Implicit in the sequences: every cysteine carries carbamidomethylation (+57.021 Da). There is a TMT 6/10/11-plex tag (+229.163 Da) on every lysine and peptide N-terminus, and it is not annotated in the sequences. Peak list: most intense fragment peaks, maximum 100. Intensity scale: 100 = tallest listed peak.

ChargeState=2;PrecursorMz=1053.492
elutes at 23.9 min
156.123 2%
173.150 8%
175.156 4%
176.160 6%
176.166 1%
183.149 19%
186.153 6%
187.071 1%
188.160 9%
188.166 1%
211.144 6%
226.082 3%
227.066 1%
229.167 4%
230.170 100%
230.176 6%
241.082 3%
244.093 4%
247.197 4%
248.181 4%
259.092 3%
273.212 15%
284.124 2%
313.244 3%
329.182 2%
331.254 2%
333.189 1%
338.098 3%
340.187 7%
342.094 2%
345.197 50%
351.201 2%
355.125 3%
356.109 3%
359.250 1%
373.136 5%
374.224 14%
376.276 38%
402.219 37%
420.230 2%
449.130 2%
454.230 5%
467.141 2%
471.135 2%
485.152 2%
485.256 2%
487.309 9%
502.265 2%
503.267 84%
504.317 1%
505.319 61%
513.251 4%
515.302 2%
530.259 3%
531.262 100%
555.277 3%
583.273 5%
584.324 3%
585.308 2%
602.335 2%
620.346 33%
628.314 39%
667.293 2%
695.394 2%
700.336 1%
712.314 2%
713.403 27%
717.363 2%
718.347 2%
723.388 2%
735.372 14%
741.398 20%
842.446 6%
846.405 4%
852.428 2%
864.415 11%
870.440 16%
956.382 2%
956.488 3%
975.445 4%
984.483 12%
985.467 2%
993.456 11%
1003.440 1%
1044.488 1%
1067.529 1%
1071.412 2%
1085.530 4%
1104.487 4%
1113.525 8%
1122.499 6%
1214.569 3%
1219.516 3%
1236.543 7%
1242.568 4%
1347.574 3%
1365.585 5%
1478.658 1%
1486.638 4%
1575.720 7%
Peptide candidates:
1. DGEPIENEEEDDEK - 0.99
Chemical formula: C81[13C]8H138N18[15N]2O38 | Theoretical neutral mass: 2104.9690 Da | Share of listed intensity explained: 86% | Source protein: Neural cell adhesion molecule 1 (Ncam1, P13596) | Organism: Rattus norvegicus
Fragment ions: 183.149 [int. PI-CO] | 187.071 [int. GE] | 211.144 [int. PI] | 226.082 [int. EN-H2O] | 230.170 [tag ion] | 241.082 [int. EE-H2O] | 244.093 [int. EN] | 259.092 [int. EE] | 284.124 [int. GEP] | 340.187 [int. EPI] | 345.197 [b1+] | 355.125 [int. ENE-H2O] | 359.250 [y1-NH3+] | 373.136 [int. ENE] | 374.224 [a2+] | 376.276 [y1+] | 402.219 [b2+] | 454.230 [int. PIEN] | 487.309 [y2-H2O+] | 503.267 [a3+] | 505.319 [y2+] | 513.251 [b3-H2O+] | 531.262 [b3+] | 583.273 [int. PIENE] | 602.335 [y3-H2O+] | 620.346 [y3+] | 628.314 [b4+] | 712.314 [int. PIENEE] | 713.403 [a5+] | 717.363 [y4-H2O+] | 718.347 [y4-NH3+] | 723.388 [b5-H2O+] | 735.372 [y4+] | 741.398 [b5+] | 842.446 [a6+] | 846.405 [y5-H2O+] | 852.428 [b6-H2O+] | 864.415 [y5+] | 870.440 [b6+] | 956.488 [a7+] | 975.445 [y6-H2O+] | 984.483 [b7+] | 993.456 [y6+] | 1044.488 [prec-H2O++] | 1085.530 [a8+] | 1104.487 [y7-H2O+] | 1113.525 [b8+] | 1122.499 [y7+] | 1214.569 [a9+] | 1219.516 [y8-NH3+] | 1236.543 [y8+] | 1242.568 [b9+] | 1347.574 [y9-H2O+] | 1365.585 [y9+] | 1478.658 [y10+] | 1486.638 [b11+] | 1575.720 [y11+]

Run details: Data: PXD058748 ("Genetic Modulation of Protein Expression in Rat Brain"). The sample originates from Rattus norvegicus. Digestion enzyme: trypsin. Run on Orbitrap Fusion, fragmented with HCD.